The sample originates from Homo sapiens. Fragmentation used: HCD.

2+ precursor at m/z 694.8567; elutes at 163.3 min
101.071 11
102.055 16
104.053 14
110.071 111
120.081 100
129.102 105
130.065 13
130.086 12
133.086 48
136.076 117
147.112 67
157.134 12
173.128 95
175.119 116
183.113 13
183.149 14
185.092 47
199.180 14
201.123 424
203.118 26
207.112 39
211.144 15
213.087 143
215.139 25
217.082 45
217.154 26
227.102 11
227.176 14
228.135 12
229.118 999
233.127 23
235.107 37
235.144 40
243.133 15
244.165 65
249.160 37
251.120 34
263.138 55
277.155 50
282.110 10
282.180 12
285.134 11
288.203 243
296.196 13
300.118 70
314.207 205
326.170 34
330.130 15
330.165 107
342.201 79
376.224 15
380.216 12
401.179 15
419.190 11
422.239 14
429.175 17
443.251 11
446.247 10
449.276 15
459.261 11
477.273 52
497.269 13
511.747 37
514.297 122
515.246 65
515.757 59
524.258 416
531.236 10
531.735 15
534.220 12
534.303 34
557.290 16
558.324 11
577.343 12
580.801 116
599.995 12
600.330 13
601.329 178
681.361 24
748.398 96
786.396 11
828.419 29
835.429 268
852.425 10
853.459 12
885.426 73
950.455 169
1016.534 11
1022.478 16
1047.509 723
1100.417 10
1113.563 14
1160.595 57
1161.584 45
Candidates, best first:
1. VELPDSFSPELR (prob. 0.99)
Formula: C62H97N15O21 | Monoisotopic mass: 1387.6983 Da | Error: +0.4 ppm | Explained intensity: 71% | Bond coverage: 9 of 11 | Species: Homo sapiens | Neutral mass: 1387.699 Da
Fragment assignments:
- y1 +R, 175.119
- y2 +L, 288.203
- y4 +PE, 514.297
- y5 +S, 601.329
- y6 +F, 748.398
- y7 +S, 835.429
- y8 +D, 950.455
- y9 +P, 1047.509
- y9^2+, 524.258
- y10 +L, 1160.595
- y10^2+, 580.801
- b2 +VE, 229.118
- b3 +L, 342.201
- y4-NH3, 497.269
- a2, 201.123
- a3, 314.207
- internal LP-CO, 183.149
- internal SP, 185.092
- internal SF-CO, 207.112
- internal LP, 211.144
- internal PD, 213.087
- internal EL-CO, 215.139
- internal PE, 227.102
- internal SF, 235.107
- internal EL, 243.133
- internal PDS-H2O, 282.110
- internal PDS, 300.118
- internal LPD, 326.170
- internal SFSP, 419.190
- internal PDSFS, 534.220
- E immonium, 102.055
- F immonium, 120.081